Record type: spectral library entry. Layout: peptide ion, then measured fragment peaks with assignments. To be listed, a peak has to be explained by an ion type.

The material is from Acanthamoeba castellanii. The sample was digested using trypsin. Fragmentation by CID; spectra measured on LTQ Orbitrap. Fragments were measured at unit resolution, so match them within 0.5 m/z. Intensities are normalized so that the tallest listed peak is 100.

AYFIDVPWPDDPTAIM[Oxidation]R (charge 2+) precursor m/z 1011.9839
322.3 5 y2
435.4 4 y3
592.3 4 b5-H2O
593.4 4 b5-NH3
610.4 9 b5
692.5 5 b6-NH3
704.6 15 y6
707.5 6 y12++
709.4 18 b6
992.6 17 b8
993.7 7 b8 isotope
1031.6 36 y9
1032.4 24 y9 isotope
1217.7 6 y10
1314.7 100 y11
1315.7 78 y11 isotope
1319.7 4 b11
1396.8 5 y12-NH3
Assignment confidence: 0.99